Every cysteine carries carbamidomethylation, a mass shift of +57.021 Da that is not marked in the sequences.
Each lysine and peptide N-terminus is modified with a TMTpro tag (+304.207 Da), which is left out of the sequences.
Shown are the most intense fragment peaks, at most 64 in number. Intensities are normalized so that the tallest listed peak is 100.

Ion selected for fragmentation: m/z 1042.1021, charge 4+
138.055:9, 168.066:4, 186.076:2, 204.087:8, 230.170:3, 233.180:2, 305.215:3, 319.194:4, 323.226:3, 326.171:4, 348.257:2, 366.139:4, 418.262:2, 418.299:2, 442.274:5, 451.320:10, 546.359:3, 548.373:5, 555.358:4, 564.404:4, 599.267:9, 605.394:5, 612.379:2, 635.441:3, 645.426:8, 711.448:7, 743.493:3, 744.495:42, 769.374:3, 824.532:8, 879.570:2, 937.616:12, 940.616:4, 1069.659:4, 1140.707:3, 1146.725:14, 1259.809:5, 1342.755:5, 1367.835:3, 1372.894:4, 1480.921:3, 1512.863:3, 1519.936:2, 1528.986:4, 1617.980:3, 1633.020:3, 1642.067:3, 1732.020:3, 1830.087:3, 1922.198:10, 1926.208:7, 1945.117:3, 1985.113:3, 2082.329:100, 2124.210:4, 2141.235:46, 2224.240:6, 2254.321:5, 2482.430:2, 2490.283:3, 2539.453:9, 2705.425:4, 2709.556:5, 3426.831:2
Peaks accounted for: cleaved tag (305.215); internal-PVE (326.171); b1 (418.299); y1 (451.320); b2 (546.359); y2 (548.373); internal-PVESAD (599.267); b3 (645.426); b4 (744.495); b6 (940.616); b7 (1069.659); y4 (1140.707); b10 (1342.755); y6 (1367.835); y7 (1480.921); b12 (1512.863); y8 (1617.980); y9 (1732.020); y13-H2O (2124.210)
Likeliest peptide: LQVVPVESADLGIGDLIPVDVNHLNICKPK
Certainty: secure
Modified residues: only the fixed ones; Cleavages seen: 15 of 29; Neutral mass: 4164.379 Da

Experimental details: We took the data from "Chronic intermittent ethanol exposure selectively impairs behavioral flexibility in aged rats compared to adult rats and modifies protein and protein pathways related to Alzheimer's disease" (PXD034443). Organism: Rattus norvegicus. Experimental condition: material: hippocampus; time: aged (70 weeks old at start); tmt mix: ethanol gavage and water gavage rats; fraction: 12. The peptides come from proteins digested with trypsin. The peptides were measured on Q Exactive HF.